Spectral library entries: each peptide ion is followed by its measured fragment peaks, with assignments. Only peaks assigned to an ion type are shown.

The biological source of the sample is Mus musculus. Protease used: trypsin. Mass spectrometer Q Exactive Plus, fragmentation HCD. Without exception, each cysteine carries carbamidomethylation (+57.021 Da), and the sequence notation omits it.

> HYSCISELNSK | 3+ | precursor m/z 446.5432
102.055 21 imm(E)
110.071 54 imm(H)
129.102 100 y1-H2O
130.086 33 y1-NH3
136.076 66 imm(Y)
147.113 73 y1
234.144 65 y2
301.130 43 b2
331.161 19 y3-NH3
348.186 25 y3
461.273 34 y4
530.180 17 b4-H2O
548.191 56 b4
572.307 17 y5-H2O
590.319 33 y5
677.346 49 y6
Est. probability: 99%

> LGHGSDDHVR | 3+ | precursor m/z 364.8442
86.097 46 imm(L/I)
88.040 3 imm(D)
110.072 100 imm(H)
112.087 2 imm(R-NH3)
117.066 2 internal GS-CO
145.060 2 internal GS
167.093 9 internal GH-CO
171.113 3 b2
175.119 29 y1
195.088 24 internal GH
206.127 4 y3++
252.110 2 internal GHG
263.641 11 y4++
274.188 15 y2
308.176 1 b3
393.179 2 y7++
411.245 12 y3
526.275 4 y4
641.295 3 y5
728.333 2 y6
785.351 14 y7
Est. probability: 99%

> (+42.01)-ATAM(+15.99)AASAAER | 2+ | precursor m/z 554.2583
84.045 4 imm(E-H2O)
86.061 2 a1
102.055 4 imm(E)
114.055 2 b1
145.097 10 internal TA-CO
155.081 7 internal TA-H2O
157.108 2 y1-H2O
173.092 9 internal TA
175.119 27 y1
191.084 8 internal AM(+15.99)-CO
197.092 46 b2-H2O
215.102 31 b2
219.079 22 internal AM(+15.99)
258.143 6 a3
268.129 52 b3-H2O
286.139 46 b3
290.116 8 internal AM(+15.99)A
304.161 5 y2
320.127 10 internal TAM(+15.99)
358.171 5 y3-NH3
375.198 10 y3
391.164 4 internal TAM(+15.99)A
415.163 13 b4-H2O
433.175 17 b4
446.236 16 y4
486.199 2 b5-H2O
504.210 8 b5
522.256 5 precursor-CH4SO++
533.267 51 y5
604.303 73 y6
675.340 100 y7
758.377 57 y8-CH4SO
822.373 31 y8
829.417 13 y9-CH4SO
893.415 7 y9
Est. probability: 99%

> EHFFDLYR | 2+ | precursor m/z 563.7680
84.045 37 imm(E-H2O)
86.097 100 imm(L/I)
102.056 39 a1
110.072 63 imm(H)
120.081 34 imm(F)
136.076 43 imm(Y)
175.119 26 y1
235.108 57 internal FD-CO
239.113 7 a2
249.099 68 b2-H2O
263.102 7 internal FD
267.109 57 b2
414.178 12 b3
451.268 26 y3
566.293 13 y4
713.362 40 y5
860.431 69 y6
Est. probability: 99%